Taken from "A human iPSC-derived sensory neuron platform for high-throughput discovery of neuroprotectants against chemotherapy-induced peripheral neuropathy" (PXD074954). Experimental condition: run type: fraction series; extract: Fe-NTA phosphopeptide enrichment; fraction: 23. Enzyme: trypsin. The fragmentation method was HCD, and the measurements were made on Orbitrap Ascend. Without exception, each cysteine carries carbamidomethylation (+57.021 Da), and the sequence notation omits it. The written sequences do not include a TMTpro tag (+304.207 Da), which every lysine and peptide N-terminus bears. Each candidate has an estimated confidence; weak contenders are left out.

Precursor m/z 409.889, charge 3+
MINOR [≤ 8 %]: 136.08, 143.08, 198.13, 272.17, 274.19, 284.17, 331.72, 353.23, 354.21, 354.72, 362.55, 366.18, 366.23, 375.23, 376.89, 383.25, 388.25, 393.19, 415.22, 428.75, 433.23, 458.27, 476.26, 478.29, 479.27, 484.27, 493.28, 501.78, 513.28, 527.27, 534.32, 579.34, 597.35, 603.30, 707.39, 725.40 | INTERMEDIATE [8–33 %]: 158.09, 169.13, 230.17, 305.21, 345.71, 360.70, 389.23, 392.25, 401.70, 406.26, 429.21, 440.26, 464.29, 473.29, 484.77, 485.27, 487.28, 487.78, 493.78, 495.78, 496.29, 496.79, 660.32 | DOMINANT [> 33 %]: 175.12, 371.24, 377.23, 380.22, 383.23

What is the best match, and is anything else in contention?
TQRS(+79.97)PVR (very high)

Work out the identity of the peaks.
158.09 → y1-17
175.12 → y1
274.19 → y2
305.21 → intact tag
345.71 → b3(2+)
353.23 → y3-18
354.21 → y3-17
371.24 → y3
377.23 → p-98(3+)
380.22 → b4-98(2+)
406.26 → b1
428.75 → b5-98(2+)
429.21 → b4(2+)
440.26 → y4-98
478.29 → b6-98(2+)
527.27 → b6(2+)
534.32 → b2

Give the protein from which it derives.
Adenomatous polyposis coli protein 2 (APC2, O95996), residues 1923 to 1929.

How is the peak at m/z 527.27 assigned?
The ion b6(2+) accounts for m/z 527.27: the first 6 residues (TQRSPV), charge 2+.

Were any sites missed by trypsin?
1 (after R3).